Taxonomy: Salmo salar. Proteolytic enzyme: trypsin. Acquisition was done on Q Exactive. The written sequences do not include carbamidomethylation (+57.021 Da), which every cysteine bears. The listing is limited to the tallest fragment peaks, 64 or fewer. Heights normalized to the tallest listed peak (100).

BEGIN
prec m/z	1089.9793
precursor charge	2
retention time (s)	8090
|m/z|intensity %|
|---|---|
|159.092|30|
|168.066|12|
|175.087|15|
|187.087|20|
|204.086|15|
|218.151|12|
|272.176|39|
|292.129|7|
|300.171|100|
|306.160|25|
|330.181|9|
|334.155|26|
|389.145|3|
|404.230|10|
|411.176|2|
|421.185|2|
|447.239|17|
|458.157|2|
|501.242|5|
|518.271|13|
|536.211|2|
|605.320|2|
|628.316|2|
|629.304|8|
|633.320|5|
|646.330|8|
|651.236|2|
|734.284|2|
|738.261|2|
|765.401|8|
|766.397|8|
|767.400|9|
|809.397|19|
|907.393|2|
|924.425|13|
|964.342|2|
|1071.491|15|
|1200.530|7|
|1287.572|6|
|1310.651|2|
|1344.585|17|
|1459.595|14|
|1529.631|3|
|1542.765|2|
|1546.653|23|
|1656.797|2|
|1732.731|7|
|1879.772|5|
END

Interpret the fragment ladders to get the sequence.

The 2+ precursor ion, m/z 1089.9793, has neutral mass 2177.944 Da.

Reading the y ions from the C-terminus, with water plus a proton (19.018) as the start:
y2 218.151: +199.133 = a gap consistent with A + K
y3 404.230: +186.079 = W
y4 518.271: +114.041 = N
y5 646.330: +128.059 = Q
y6 809.397: +163.067 = Y
y7 924.425: +115.028 = D
y8 1071.491: +147.066 = F
y9 1200.530: +129.039 = E
y10 1287.572: +87.042 = S
y11 1344.585: +57.013 = G
y12 1459.595: +115.010 = D
y? 1879.772: +420.177 = residues not identified by this step
MH+ - last y ion: 299.18 = a gap consistent with L/I + W

The b series goes from the N-terminus, and its starting value is a proton (1.007):
b2 300.171: +299.164 = a gap consistent with L/I + W
b3 447.239: +147.068 = F
b4 633.320: +186.081 = W

Joining the ladders at b 633.320 and y 1459.595: 87.04 = S

That gives <299.164>FWSDGSEFDYQNW<199.133>; these steps do not settle the rest.

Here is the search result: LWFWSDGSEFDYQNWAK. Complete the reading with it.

LW accounts for the 299.164 gap (calc. 299.163).
AK accounts for the 199.133 gap (calc. 199.132).
Calculated mass 2177.948 Da; observed 2177.944 Da.

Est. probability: 0.99
Peaks accounted for:
159.092  imm. W
218.151  y2
272.176  a2
292.129  internal YQ
300.171  b2
306.160  internal WF-CO
334.155  internal WF
389.145  internal WSD
404.230  y3
421.185  internal FWS
447.239  b3
501.242  y4-NH3
518.271  y4
536.211  internal FWSD
629.304  y5-NH3
633.320  b4
646.330  y5
809.397  y6
907.393  y7-NH3
924.425  y7
1071.491  y8
1200.530  y9
1287.572  y10
1344.585  y11
1459.595  y12
1529.631  y13-NH3
1546.653  y13
1732.731  y14
1879.772  y15